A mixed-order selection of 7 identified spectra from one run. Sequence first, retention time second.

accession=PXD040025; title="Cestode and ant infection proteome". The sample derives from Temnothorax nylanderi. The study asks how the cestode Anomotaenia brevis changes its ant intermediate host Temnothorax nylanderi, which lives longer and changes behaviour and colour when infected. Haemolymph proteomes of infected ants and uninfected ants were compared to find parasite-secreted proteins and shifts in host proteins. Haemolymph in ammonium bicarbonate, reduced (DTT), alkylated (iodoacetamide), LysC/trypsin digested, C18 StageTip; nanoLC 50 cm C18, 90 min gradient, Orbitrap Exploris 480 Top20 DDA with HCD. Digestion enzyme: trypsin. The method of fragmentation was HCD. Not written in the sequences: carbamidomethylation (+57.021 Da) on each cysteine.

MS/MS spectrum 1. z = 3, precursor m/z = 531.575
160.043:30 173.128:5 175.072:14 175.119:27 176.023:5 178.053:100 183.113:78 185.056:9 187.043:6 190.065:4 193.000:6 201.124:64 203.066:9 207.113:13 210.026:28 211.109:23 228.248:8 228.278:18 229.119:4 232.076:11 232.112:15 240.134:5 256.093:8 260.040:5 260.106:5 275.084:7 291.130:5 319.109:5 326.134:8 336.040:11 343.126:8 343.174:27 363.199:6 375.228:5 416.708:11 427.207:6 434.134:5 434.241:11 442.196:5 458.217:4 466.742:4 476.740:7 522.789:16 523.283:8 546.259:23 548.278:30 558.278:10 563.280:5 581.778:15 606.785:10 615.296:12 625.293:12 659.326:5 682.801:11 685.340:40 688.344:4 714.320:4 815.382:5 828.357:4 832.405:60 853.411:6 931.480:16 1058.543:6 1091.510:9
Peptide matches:
  EVDSACVFHNASTR	firm
Explained peaks: {"175.119": "y1", "363.199": "y3", "434.241": "y4", "548.278": "y5", "685.340": "y6", "343.174": "y6²⁺", "832.405": "y7", "416.708": "y7²⁺", "931.480": "y8", "1091.510": "y9", "546.259": "y9²⁺", "581.778": "y10²⁺", "625.293": "y11²⁺", "682.801": "y12²⁺", "229.119": "b2", "815.382": "y7-NH3", "211.109": "b2-H2O", "326.134": "b3-H2O", "201.124": "a2", "175.072": "internal DS-CO", "185.056": "internal DS-H2O", "203.066": "internal DS", "232.076": "internal AC", "232.112": "internal CV-CO", "260.106": "internal CV", "319.109": "internal SAC", "434.134": "internal DSAC"}
Recorded at 42.5 min

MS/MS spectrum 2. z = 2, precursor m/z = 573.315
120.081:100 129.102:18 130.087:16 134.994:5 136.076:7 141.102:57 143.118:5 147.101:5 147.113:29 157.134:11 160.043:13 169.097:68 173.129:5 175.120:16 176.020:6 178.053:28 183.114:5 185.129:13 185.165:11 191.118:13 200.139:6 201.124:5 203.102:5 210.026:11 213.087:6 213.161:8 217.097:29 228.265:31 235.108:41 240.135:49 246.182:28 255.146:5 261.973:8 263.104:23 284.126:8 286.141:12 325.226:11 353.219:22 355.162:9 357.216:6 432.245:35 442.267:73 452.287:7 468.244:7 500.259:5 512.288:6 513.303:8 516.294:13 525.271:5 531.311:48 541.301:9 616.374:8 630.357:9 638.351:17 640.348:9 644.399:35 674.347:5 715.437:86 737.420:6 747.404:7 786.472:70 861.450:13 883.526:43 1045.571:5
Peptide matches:
  FDPAAIVGEVK	firm
Explained peaks: {"147.113": "y1", "246.182": "y2", "432.245": "y4", "531.311": "y5", "644.399": "y6", "715.437": "y7", "786.472": "y8", "883.526": "y9", "442.267": "y9²⁺", "263.104": "b2", "129.102": "y1-H2O", "130.087": "y1-NH3", "357.216": "y3-H2O", "513.303": "y5-H2O", "235.108": "a2", "141.102": "internal PA-CO", "157.134": "internal AI-CO", "169.097": "internal PA", "185.129": "internal AI", "185.165": "internal IV-CO", "213.087": "internal DP", "213.161": "internal IV", "240.135": "internal PAA", "284.126": "internal DPA", "286.141": "internal VGE", "353.219": "internal PAAI", "355.162": "internal DPAA", "452.287": "internal PAAIV", "120.081": "imm F"}
Recorded at 88.9 min

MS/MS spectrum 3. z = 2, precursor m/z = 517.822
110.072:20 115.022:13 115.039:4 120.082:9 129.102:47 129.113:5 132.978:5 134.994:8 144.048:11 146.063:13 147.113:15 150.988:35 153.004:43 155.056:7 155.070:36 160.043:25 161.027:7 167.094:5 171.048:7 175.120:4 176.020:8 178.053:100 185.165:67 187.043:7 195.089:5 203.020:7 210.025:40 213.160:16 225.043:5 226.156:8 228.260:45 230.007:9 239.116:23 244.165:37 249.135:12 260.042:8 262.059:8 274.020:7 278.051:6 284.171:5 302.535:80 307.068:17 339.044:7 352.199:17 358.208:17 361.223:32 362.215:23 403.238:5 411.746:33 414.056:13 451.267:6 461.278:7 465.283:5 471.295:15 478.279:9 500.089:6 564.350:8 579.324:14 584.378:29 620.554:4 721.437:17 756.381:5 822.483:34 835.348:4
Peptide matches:
  LVTHLLNPK	firm
Explained peaks: {"147.113": "y1", "244.165": "y2", "358.208": "y3", "471.295": "y4", "584.378": "y5", "721.437": "y6", "361.223": "y6²⁺", "822.483": "y7", "411.746": "y7²⁺", "461.278": "y8²⁺", "213.160": "b2", "451.267": "b4", "564.350": "b5", "129.102": "y1-H2O", "226.156": "y2-H2O", "403.238": "y7-NH3²⁺", "185.165": "a2", "352.199": "internal THL", "465.283": "internal THLL", "478.279": "internal HLLN", "110.072": "imm H"}
Recorded at 46.1 min

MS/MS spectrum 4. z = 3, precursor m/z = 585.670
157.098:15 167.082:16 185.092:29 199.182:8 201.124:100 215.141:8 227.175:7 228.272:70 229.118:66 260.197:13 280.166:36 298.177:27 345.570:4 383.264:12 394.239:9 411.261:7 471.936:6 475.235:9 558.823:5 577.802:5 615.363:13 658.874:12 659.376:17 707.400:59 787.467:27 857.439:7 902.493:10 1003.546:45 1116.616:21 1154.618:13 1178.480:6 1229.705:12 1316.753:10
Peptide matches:
  DLIPSLITDLREELK	firm
Explained peaks: {"260.197": "y2", "787.467": "y6", "394.239": "y6²⁺", "902.493": "y7", "1003.546": "y8", "1116.616": "y9", "558.823": "y9²⁺", "1229.705": "y10", "615.363": "y10²⁺", "1316.753": "y11", "658.874": "y11²⁺", "707.400": "y12²⁺", "471.936": "y12³⁺", "229.118": "b2", "201.124": "a2", "157.098": "internal PS-CO", "167.082": "internal PS-H2O", "185.092": "internal PS", "199.182": "internal LI-CO", "227.175": "internal LI", "280.166": "internal IPS-H2O", "298.177": "internal IPS", "411.261": "internal LIPS", "659.376": "y11²⁺ 13C"}
Recorded at 113.6 min

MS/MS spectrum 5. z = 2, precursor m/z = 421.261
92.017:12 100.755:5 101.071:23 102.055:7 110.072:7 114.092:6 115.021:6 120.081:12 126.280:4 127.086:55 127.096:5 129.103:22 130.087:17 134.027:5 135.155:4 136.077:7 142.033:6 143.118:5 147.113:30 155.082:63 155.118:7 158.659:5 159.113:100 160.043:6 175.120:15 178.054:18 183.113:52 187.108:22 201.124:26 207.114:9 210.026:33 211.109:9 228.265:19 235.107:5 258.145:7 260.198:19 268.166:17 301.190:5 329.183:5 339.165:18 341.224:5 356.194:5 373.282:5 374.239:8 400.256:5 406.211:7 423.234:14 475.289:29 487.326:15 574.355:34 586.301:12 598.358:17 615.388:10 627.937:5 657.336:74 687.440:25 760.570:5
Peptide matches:
  GPLVTGGIK	firm
Explained peaks: {"147.113": "y1", "260.198": "y2", "374.239": "y4", "475.289": "y5", "574.355": "y6", "687.440": "y7", "155.082": "b2", "268.166": "b3", "129.103": "y1-H2O", "130.087": "y1-NH3", "127.086": "a2", "258.145": "internal VTG", "329.183": "internal TGGI"}
Recorded at 46.2 min

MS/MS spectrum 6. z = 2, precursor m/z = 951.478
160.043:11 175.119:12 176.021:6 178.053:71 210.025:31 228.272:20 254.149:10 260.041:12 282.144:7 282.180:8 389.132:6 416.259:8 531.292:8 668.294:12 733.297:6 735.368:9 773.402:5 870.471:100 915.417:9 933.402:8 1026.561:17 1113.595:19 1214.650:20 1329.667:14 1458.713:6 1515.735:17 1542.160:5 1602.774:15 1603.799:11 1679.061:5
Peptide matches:
  VSISGEDTSGVPLEDLQR	firm
Explained peaks: {"175.119": "y1", "416.259": "y3", "531.292": "y4", "870.471": "y7", "1026.561": "y9", "1113.595": "y10", "1214.650": "y11", "1329.667": "y12", "1458.713": "y13", "1515.735": "y14", "1602.774": "y15", "282.180": "b3-H2O", "915.417": "b10-H2O", "254.149": "internal GVP", "389.132": "internal SGED"}
Recorded at 80.2 min

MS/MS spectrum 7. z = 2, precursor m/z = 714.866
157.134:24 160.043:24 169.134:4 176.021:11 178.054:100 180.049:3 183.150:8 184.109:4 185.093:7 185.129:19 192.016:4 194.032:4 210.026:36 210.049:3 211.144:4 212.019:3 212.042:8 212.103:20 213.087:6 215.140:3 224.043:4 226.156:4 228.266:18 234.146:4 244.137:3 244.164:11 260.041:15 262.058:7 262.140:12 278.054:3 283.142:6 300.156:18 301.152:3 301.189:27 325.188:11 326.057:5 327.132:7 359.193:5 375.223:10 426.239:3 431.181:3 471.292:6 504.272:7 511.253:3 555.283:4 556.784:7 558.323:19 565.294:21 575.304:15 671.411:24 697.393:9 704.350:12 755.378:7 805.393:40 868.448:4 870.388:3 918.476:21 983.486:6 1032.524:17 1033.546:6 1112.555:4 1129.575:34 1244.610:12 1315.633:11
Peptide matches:
  IADPNLTEAELDK	firm
Explained peaks: {"262.140": "y2", "375.223": "y3", "504.272": "y4", "575.304": "y5", "704.350": "y6", "805.393": "y7", "918.476": "y8", "1032.524": "y9", "1129.575": "y10", "565.294": "y10²⁺", "1244.610": "y11", "1315.633": "y12", "185.129": "b2", "300.156": "b3", "511.253": "b5", "1112.555": "y10-NH3", "556.784": "y10-NH3²⁺", "157.134": "a2", "325.188": "internal PNL", "327.132": "internal DPN", "431.181": "internal TEAE"}
Recorded at 63.2 min